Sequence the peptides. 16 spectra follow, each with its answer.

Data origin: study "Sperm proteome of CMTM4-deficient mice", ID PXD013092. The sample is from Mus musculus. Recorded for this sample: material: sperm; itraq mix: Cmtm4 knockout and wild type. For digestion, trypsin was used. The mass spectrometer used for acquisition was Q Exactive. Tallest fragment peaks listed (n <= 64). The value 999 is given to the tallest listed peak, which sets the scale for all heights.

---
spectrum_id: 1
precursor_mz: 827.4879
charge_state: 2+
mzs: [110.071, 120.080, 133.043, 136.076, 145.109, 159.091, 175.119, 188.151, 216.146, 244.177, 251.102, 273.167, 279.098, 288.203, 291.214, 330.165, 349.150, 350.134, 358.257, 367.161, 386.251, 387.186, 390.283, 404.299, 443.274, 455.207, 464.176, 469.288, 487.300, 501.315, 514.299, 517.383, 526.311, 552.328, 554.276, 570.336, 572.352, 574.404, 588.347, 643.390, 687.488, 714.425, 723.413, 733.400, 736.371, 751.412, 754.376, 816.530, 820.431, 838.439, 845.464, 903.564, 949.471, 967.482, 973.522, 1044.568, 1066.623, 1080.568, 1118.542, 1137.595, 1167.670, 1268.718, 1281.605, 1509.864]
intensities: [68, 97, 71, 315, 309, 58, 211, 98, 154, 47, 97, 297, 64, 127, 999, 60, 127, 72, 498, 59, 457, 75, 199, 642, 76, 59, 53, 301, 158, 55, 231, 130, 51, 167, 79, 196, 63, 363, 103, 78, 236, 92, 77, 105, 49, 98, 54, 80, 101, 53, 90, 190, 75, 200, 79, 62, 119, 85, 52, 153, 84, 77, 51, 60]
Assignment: (+144.10)-AGLTTYSELGILK(+144.10) (confident)
PTMs: an iTRAQ 4-plex tag on the N-terminus and an iTRAQ 4-plex tag on K13 | Calculated mass: 1652.9593 Da | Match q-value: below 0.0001 | Taxon: Mus musculus
What each peak is: y1 291.21, y2 404.30, y3 517.38, y4 574.40, y5 687.49, y6 816.53, y7 903.56, y8 1066.62, y9 1167.67, y10 1268.72, b1 216.15, b2 273.17, b3 386.25, b4 487.30, b5 588.35, b6 751.41, b7 838.44, b8 967.48, b9 1080.57, b10 1137.60, y7-H2O 2+ 443.27, b4-H2O 469.29, b5-H2O 570.34, b6-H2O 733.40, b7-H2O 820.43, b8-H2O 949.47, a1 188.15, a3 358.26, a6 723.41, int(YS) 251.10, int(SEL) 330.17, int(SELG) 387.19, Imm-Y 136.08, cleaved tag 145.11

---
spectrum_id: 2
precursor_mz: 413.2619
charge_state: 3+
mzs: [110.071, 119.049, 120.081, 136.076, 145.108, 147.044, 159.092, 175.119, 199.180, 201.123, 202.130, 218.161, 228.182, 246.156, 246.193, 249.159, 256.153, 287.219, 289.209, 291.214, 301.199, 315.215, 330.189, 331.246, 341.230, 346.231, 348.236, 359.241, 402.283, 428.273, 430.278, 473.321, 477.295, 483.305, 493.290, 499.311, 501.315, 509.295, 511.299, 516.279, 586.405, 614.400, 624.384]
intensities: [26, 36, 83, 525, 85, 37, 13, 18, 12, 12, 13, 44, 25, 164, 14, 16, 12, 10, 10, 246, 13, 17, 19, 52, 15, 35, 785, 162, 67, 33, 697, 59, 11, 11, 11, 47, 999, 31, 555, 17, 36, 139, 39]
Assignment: (+144.10)-TIAALIYGK(+144.10) (confident)
PTMs: an iTRAQ 4-plex tag on the N-terminus and an iTRAQ 4-plex tag on K9 | Calculated mass: 1236.7685 Da | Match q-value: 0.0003 | Taxon: Mus musculus
What each peak is: y1 291.21, y2 348.24, y3 511.30, y3 2+ 256.15, y4 624.38, b1 246.16, b2 359.24, b3 430.28, b4 501.32, b5 614.40, y3-H2O 493.29, b2-H2O 341.23, b4-H2O 483.31, a1 218.16, a2 331.25, a3 402.28, a4 473.32, a5 586.41, Imm-Y 136.08, cleaved tag 145.11

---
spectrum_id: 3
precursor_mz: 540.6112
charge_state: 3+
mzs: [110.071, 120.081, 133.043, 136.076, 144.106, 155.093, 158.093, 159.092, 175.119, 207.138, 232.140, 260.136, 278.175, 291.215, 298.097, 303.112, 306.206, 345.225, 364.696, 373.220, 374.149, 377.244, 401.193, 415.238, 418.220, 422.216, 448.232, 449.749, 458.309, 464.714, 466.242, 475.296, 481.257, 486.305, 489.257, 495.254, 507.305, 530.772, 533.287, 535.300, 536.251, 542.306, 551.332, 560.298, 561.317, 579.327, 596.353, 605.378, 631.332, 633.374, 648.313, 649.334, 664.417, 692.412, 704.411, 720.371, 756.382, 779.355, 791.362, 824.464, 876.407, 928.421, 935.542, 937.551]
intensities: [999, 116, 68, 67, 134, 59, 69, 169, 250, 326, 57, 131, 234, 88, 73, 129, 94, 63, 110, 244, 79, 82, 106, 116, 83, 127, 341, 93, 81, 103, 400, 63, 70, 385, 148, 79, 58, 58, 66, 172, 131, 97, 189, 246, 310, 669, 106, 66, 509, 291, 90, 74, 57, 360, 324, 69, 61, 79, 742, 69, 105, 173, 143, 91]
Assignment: (+144.10)-GYTLLHC(+57.02)AAAWGR (confident)
PTMs: an iTRAQ 4-plex tag on the N-terminus and carbamidomethylation on C7 | Calculated mass: 1618.8160 Da | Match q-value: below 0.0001 | Taxon: Mus musculus
What each peak is: y1 175.12, y2 232.14, y3 418.22, y4 489.26, y5 560.30, y6 631.33, y7 791.36, y8 928.42, y8 2+ 464.71, b3 466.24, b4 579.33, b5 692.41, b6 2+ 415.24, b7 2+ 495.25, b8 2+ 530.77, y1-NH3 158.09, y3-NH3 401.19, b3-H2O 448.23, b4-H2O 561.32, a4 551.33, a5 664.42, int(HC(+57.02)) 298.10, int(C(+57.02)AA) 303.11, int(C(+57.02)AAA) 374.15, Imm-H 110.07, Imm-C(cam) 133.04, Imm-Y 136.08, Imm-W 159.09

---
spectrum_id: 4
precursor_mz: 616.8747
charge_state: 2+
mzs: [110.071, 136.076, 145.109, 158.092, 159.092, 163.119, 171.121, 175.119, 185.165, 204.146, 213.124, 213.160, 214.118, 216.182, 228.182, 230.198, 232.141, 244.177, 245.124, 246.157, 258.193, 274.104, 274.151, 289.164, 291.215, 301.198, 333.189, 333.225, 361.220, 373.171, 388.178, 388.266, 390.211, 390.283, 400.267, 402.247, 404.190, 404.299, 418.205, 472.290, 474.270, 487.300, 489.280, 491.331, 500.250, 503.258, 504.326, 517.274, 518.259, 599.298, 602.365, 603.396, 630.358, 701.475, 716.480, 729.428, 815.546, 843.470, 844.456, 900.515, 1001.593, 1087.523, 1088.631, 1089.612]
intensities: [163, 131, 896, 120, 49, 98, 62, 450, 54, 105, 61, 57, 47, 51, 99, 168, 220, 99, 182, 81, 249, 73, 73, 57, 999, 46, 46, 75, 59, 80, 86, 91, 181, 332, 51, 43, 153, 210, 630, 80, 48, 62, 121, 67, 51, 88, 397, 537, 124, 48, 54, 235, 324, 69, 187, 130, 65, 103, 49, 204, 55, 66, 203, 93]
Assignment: (+144.10)-SGEVLVNVK(+144.10) (confident)
PTMs: an iTRAQ 4-plex tag on the N-terminus and an iTRAQ 4-plex tag on K9 | Calculated mass: 1231.7380 Da | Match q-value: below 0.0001 | Taxon: Mus musculus
What each peak is: y1 291.22, y2 390.28, y3 504.33, y4 603.40, y5 716.48, y6 815.55, b1 232.14, b2 289.16, b3 418.21, b4 517.27, b5 630.36, b6 729.43, b7 843.47, y3-NH3 487.30, a1 204.15, a3 390.21, a4 489.28, a5 602.37, int(VL-CO) 185.17, int(VL) 213.16, int(VN) 214.12, cleaved tag 145.11

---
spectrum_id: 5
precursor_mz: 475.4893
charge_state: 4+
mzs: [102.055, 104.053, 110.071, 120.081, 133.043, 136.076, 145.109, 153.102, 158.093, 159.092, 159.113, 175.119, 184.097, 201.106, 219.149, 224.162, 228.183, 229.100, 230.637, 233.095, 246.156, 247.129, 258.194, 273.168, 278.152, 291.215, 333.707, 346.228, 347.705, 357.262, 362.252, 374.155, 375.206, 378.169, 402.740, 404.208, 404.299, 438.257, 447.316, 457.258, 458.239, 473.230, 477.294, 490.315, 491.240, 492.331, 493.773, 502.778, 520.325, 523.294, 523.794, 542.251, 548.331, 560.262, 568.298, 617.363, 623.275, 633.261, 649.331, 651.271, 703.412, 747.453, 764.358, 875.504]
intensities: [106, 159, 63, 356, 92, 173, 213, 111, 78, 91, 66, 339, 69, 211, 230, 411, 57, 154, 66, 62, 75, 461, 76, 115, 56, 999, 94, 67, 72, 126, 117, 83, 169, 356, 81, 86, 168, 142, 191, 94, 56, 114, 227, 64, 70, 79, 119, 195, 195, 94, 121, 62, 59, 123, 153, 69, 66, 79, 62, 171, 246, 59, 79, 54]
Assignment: (+144.10)-QMSC(+57.02)LMEALEDK(+144.10)R (confident)
PTMs: an iTRAQ 4-plex tag on the N-terminus, carbamidomethylation on C4 and an iTRAQ 4-plex tag on K12 | Calculated mass: 1897.9304 Da | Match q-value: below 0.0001 | Taxon: Mus musculus
What each peak is: y1 175.12, y2 447.32, y2 2+ 224.16, y5 2+ 402.74, y6 875.50, y6 2+ 438.26, y7 2+ 502.78, y8 2+ 568.30, b1 273.17, b2 404.21, b3 491.24, b4 651.27, b5 764.36, y1-NH3 158.09, y7-H2O 2+ 493.77, b3-H2O 473.23, b4-H2O 633.26, a4 623.28, Imm-E 102.06, Imm-M 104.05, Imm-C(cam) 133.04, cleaved tag 145.11

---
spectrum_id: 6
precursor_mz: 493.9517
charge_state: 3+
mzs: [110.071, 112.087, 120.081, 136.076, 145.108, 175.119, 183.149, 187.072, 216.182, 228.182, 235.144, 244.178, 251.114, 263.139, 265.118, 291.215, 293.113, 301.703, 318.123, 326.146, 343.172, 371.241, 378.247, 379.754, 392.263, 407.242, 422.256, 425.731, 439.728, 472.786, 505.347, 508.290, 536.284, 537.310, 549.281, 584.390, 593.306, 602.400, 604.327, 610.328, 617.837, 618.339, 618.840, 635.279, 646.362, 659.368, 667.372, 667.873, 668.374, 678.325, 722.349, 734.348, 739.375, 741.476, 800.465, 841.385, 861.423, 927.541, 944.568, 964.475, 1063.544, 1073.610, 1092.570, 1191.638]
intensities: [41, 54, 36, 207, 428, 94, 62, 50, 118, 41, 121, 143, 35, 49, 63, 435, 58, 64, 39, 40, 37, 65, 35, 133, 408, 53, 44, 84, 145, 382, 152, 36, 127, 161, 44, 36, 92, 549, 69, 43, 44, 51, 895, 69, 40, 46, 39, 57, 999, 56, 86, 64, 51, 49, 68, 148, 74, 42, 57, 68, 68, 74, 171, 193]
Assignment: (+144.10)-VYEGERPLTK(+144.10) (confident)
PTMs: an iTRAQ 4-plex tag on the N-terminus and an iTRAQ 4-plex tag on K10 | Calculated mass: 1478.8337 Da | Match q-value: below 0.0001 | Taxon: Mus musculus
What each peak is: y1 291.22, y2 392.26, y3 505.35, y4 602.40, y4 2+ 301.70, y5 2+ 379.75, y7 944.57, y7 2+ 472.79, y8 1073.61, y8 2+ 537.31, y9 2+ 618.84, b1 244.18, b2 407.24, b3 536.28, b4 593.31, b5 722.35, b6 2+ 439.73, y4-H2O 584.39, y5-NH3 741.48, y5-NH3 2+ 371.24, y7-NH3 927.54, y9-NH3 2+ 610.33, b6-NH3 861.42, a1 216.18, a3 508.29, int(EG) 187.07, int(YE-CO) 265.12, int(YE) 293.11, int(GER) 343.17, Imm-R-NH3 112.09, Imm-Y 136.08, cleaved tag 145.11

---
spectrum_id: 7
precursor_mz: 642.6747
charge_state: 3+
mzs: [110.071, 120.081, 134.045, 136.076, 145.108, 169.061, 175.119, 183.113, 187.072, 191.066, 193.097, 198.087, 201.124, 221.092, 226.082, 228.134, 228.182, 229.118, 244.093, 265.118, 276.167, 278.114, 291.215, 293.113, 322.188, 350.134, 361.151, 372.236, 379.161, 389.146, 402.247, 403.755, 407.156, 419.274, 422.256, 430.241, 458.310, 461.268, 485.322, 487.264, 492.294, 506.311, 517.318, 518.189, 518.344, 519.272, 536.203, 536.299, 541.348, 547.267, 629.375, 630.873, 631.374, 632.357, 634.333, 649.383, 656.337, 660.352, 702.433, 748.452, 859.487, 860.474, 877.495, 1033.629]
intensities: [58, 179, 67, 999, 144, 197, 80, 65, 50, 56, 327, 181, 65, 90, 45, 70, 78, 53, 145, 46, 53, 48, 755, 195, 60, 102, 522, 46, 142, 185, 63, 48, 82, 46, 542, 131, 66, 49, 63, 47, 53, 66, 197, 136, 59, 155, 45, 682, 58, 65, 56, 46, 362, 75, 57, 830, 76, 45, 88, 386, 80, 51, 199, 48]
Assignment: (+144.10)-IK(+144.10)EFLNIDVGGSSSGD (fairly confident)
PTMs: an iTRAQ 4-plex tag on the N-terminus and an iTRAQ 4-plex tag on K2 | Calculated mass: 1924.9986 Da | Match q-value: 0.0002 | Taxon: Mus musculus
What each peak is: y1 134.05, y2 191.07, b4 2+ 403.76, b6 1033.63, b6 2+ 517.32, b8 2+ 631.37, Imm-F 120.08, cleaved tag 145.11

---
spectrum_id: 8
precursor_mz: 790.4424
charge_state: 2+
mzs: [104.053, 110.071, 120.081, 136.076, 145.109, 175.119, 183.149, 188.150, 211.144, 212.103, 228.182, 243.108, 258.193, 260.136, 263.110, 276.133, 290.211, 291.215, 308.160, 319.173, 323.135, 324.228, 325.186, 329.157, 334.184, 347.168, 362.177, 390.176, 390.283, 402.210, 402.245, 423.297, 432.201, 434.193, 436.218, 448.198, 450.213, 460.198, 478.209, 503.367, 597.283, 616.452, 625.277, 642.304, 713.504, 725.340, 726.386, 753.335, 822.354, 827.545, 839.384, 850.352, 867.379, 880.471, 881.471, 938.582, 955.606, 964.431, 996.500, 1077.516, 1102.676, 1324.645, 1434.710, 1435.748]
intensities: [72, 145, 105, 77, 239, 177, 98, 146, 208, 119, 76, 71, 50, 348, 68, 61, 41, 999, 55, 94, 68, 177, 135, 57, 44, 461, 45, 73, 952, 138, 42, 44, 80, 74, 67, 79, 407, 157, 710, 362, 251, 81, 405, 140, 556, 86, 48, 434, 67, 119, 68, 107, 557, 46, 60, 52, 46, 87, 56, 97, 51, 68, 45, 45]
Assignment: (+144.10)-DSMFQNPLIVK(+144.10) (confident)
PTMs: an iTRAQ 4-plex tag on the N-terminus and an iTRAQ 4-plex tag on K11 | Calculated mass: 1578.8683 Da | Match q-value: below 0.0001 | Taxon: Mus musculus
What each peak is: y1 291.22, y2 390.28, y3 503.37, y4 616.45, y5 713.50, y6 827.55, y7 955.61, y8 1102.68, b1 260.14, b2 347.17, b3 478.21, b4 625.28, b5 753.34, b6 867.38, b7 964.43, b8 1077.52, y7-NH3 938.58, b2-H2O 329.16, b3-H2O 460.20, b6-NH3 850.35, a2 319.17, a3 450.21, a4 597.28, a5 725.34, a6 839.38, int(PL-CO) 183.15, int(PL) 211.14, int(NP) 212.10, int(QN) 243.11, int(FQ) 276.13, int(PLI) 324.23, int(NPL) 325.19, int(FQN) 390.18, int(PLIV) 423.30, Imm-M 104.05, Imm-F 120.08, cleaved tag 145.11

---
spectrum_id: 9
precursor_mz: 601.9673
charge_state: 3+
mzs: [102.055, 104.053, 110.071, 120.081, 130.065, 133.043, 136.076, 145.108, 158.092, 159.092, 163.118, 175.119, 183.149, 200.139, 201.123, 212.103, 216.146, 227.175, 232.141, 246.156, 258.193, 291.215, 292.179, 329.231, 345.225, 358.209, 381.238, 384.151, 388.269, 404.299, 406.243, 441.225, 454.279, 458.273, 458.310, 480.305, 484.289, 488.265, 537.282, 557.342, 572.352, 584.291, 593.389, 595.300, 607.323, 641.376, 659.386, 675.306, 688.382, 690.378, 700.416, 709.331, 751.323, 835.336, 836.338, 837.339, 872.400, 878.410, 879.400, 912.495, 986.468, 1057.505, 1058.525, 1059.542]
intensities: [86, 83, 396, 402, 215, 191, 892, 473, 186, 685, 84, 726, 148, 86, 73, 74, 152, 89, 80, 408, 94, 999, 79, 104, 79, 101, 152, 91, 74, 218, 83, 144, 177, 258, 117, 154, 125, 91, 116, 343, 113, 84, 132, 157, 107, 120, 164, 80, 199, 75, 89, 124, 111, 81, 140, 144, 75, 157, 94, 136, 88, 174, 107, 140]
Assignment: (+144.10)-ISLNSLC(+57.02)YGDMDK(+144.10) (confident)
PTMs: an iTRAQ 4-plex tag on the N-terminus, carbamidomethylation on C7 and an iTRAQ 4-plex tag on K13 | Calculated mass: 1802.8786 Da | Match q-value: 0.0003 | Taxon: Mus musculus
What each peak is: y1 291.22, y2 406.24, y3 537.28, y5 709.33, y6 872.40, b1 258.19, b2 345.23, b3 458.31, b4 572.35, b5 659.39, b5-H2O 641.38, Imm-M 104.05, Imm-C(cam) 133.04, Imm-Y 136.08, cleaved tag 145.11

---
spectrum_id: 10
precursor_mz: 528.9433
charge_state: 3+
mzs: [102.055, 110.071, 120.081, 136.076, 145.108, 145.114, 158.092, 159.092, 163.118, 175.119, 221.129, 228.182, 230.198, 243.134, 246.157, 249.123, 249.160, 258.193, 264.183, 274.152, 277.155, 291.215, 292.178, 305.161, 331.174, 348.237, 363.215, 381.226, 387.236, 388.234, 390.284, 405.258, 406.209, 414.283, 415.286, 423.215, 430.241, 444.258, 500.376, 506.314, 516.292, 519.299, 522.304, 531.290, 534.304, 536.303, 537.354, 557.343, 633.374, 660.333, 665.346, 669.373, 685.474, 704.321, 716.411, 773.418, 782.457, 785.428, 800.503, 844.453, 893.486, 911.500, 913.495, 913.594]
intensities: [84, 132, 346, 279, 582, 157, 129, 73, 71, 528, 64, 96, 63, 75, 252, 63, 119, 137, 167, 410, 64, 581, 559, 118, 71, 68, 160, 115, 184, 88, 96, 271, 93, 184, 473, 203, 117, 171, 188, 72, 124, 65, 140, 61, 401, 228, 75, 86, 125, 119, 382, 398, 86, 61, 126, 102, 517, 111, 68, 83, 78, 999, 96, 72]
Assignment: (+144.10)-FMIELDGTENK(+144.10) (confident)
PTMs: an iTRAQ 4-plex tag on the N-terminus and an iTRAQ 4-plex tag on K11 | Calculated mass: 1583.8109 Da | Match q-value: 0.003 | Taxon: Mus musculus
What each peak is: y1 291.22, y2 405.26, y3 534.30, b1 292.18, b2 423.22, b3 536.30, b4 665.35, y2-NH3 388.23, y3-H2O 516.29, a1 264.18, Imm-E 102.06, Imm-F 120.08, cleaved tag 145.11

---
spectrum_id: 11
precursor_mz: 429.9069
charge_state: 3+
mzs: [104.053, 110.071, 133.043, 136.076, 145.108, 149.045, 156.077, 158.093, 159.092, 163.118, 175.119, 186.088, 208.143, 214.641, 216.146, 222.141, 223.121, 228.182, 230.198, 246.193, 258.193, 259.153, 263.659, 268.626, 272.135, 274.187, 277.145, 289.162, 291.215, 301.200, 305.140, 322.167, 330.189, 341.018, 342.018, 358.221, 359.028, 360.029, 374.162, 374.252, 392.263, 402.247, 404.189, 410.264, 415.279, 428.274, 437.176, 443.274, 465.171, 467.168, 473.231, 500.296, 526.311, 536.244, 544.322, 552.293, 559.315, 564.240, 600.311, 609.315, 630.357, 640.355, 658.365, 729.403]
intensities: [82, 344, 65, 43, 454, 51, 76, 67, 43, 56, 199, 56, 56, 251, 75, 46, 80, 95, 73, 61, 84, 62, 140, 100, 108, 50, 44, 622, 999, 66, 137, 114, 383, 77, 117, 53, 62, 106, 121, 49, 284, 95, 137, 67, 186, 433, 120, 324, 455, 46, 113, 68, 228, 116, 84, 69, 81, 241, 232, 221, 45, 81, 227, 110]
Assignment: (+144.10)-ANITNAMHK(+144.10) (confident)
PTMs: an iTRAQ 4-plex tag on the N-terminus and an iTRAQ 4-plex tag on K9 | Calculated mass: 1286.7009 Da | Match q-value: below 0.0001 | Taxon: Mus musculus
What each peak is: y1 291.22, y2 428.27, y2 2+ 214.64, y3 559.32, y4 630.36, b1 216.15, b2 330.19, b3 443.27, b4 544.32, b5 658.37, b6 729.40, y1-NH3 274.19, y2-H2O 410.26, b4-H2O 526.31, b5-H2O 640.36, a3 415.28, int(NA-CO) 158.09, int(NA) 186.09, Imm-M 104.05, Imm-H 110.07, cleaved tag 145.11

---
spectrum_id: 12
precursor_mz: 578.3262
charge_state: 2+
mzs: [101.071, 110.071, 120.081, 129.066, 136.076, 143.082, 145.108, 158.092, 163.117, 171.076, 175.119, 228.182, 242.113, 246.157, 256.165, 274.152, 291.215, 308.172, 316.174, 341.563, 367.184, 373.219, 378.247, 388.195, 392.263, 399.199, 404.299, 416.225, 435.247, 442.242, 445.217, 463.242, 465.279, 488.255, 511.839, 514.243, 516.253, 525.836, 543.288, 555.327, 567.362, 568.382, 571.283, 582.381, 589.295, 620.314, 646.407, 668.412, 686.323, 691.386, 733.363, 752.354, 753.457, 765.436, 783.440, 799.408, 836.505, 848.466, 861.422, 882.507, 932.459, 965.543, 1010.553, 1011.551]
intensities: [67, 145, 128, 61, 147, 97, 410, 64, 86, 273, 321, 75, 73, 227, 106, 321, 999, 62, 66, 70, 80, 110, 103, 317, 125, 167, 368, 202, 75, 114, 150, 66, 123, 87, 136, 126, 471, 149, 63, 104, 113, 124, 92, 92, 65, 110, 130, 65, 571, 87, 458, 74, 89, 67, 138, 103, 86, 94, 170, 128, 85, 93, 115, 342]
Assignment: (+144.10)-LDDTYIK(+144.10) (confident)
PTMs: an iTRAQ 4-plex tag on the N-terminus and an iTRAQ 4-plex tag on K7 | Calculated mass: 1154.6427 Da | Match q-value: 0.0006 | Taxon: Mus musculus
What each peak is: y1 291.22, y2 404.30, y3 567.36, y4 668.41, y5 783.44, b2 373.22, b3 488.26, b4 589.30, b5 752.35, y5-H2O 765.44, b4-H2O 571.28, Imm-Y 136.08, cleaved tag 145.11

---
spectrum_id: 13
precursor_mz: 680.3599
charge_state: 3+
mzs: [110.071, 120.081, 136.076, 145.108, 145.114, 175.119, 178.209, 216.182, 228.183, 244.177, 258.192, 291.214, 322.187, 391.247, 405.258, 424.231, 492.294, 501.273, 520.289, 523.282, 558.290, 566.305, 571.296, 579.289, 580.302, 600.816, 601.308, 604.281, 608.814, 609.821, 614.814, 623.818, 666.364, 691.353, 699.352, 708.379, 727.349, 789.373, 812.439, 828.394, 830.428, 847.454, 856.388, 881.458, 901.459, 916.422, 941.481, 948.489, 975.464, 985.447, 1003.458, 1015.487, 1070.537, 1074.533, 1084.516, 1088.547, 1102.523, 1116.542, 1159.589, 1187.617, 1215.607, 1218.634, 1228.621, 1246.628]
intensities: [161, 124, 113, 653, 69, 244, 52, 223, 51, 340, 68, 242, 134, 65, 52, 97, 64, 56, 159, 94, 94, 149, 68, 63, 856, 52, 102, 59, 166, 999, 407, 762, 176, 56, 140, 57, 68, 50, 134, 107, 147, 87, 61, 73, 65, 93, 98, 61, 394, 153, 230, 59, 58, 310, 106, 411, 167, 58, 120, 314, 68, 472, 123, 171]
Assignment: (+144.10)-LTEEGDALK(+144.10)EEMNK(+144.10) (fairly confident)
PTMs: an iTRAQ 4-plex tag on the N-terminus, an iTRAQ 4-plex tag on K9 and an iTRAQ 4-plex tag on K14 | Calculated mass: 2038.0618 Da | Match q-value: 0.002 | Taxon: Mus musculus
What each peak is: y1 291.21, y2 405.26, b1 258.19, b6 789.37, cleaved tag 145.11

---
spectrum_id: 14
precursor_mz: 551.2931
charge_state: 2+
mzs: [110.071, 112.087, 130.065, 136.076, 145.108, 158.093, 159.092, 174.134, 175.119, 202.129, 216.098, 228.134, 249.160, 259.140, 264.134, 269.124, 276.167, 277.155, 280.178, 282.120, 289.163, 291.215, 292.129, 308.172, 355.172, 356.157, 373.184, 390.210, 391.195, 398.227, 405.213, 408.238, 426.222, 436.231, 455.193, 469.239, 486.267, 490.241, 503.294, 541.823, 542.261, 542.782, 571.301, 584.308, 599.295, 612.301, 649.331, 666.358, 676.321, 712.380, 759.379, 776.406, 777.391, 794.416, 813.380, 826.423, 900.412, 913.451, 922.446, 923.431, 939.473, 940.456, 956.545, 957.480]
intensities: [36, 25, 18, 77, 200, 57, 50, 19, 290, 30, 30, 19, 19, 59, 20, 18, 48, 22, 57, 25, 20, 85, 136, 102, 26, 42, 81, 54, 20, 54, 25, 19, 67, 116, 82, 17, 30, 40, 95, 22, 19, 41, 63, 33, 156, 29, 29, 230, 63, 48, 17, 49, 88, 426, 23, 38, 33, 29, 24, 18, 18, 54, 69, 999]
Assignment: (+144.10)-YQYLNTR (confident)
PTMs: an iTRAQ 4-plex tag on the N-terminus | Calculated mass: 1100.5736 Da | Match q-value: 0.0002 | Taxon: Mus musculus
What each peak is: y1 175.12, y2 276.17, y3 390.21, y4 503.29, y5 666.36, y6 794.42, b1 308.17, b2 436.23, b3 599.30, b4 712.38, b5 826.42, y1-NH3 158.09, y2-NH3 259.14, y3-NH3 373.18, y4-NH3 486.27, y5-NH3 649.33, y6-H2O 776.41, y6-NH3 777.39, a1 280.18, a2 408.24, a3 571.30, p-NH3 2+ 542.78, int(NT) 216.10, int(LN) 228.13, int(YL-CO) 249.16, int(QY-CO) 264.13, int(YL) 277.16, int(QY) 292.13, int(YLN) 391.20, int(QYL) 405.21, Imm-R-NH3 112.09, Imm-Y 136.08, cleaved tag 145.11

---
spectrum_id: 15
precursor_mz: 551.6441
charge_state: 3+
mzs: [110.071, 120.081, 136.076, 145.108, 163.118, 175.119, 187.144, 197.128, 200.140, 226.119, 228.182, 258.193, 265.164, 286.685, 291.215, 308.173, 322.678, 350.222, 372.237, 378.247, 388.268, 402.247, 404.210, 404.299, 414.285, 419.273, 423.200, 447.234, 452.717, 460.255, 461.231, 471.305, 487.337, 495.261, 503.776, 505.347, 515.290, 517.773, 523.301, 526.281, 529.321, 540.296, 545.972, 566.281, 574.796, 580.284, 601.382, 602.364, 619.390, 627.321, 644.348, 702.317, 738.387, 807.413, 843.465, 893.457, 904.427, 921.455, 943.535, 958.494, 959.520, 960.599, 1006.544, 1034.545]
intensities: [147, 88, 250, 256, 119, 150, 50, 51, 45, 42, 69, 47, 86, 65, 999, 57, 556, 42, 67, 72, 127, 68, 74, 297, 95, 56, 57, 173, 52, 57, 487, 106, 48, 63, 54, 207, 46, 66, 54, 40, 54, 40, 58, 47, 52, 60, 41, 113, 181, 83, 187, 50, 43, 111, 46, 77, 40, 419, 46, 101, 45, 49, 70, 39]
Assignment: (+144.10)-LRDDYNLNTIK(+144.10) (confident)
PTMs: an iTRAQ 4-plex tag on the N-terminus and an iTRAQ 4-plex tag on K11 | Calculated mass: 1651.9137 Da | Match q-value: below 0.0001 | Taxon: Mus musculus
What each peak is: y1 291.22, y2 404.30, y3 505.35, y4 619.39, b1 258.19, b3 529.32, b3 2+ 265.16, b4 644.35, b4 2+ 322.68, b5 807.41, b5 2+ 404.21, b6 921.46, b6 2+ 461.23, b7 1034.55, b7 2+ 517.77, b8 2+ 574.80, y3-H2O 487.34, y4-H2O 601.38, y4-NH3 602.36, b4-NH3 627.32, b6-NH3 904.43, b6-NH3 2+ 452.72, b8-NH3 2+ 566.28, a6 893.46, a7 1006.54, p-NH3 3+ 545.97, Imm-Y 136.08, cleaved tag 145.11

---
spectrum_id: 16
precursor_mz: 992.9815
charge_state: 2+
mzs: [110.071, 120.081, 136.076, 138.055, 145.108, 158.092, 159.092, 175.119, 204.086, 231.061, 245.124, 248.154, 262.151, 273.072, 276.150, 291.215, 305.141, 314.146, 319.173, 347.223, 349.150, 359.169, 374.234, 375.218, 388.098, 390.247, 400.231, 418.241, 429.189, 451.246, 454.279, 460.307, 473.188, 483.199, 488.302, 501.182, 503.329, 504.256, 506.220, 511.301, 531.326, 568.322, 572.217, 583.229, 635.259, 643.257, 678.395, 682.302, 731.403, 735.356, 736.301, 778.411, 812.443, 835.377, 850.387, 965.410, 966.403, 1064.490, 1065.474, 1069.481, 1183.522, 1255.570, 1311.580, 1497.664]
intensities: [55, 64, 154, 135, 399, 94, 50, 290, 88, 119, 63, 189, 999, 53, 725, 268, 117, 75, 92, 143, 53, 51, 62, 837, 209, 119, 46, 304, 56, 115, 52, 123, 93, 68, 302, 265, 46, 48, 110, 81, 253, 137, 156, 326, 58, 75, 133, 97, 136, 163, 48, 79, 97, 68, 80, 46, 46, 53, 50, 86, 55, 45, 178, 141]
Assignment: (+144.10)-MVIWGANAYVTEEDSR (confident)
PTMs: an iTRAQ 4-plex tag on the N-terminus | Calculated mass: 1983.9482 Da | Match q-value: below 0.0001 | Taxon: Mus musculus
What each peak is: y1 175.12, y2 262.15, y4 506.22, y5 635.26, y7 835.38, y9 1069.48, y10 1183.52, y12 1311.58, y13 1497.66, b1 276.15, b2 375.22, b3 488.30, b5 731.40, y1-NH3 158.09, y2-NH3 245.12, y3-H2O 359.17, a1 248.15, a2 347.22, a3 460.31, int(GANA) 314.15, int(NAY) 349.15, int(WGAN) 429.19, Imm-Y 136.08, Imm-W 159.09, cleaved tag 145.11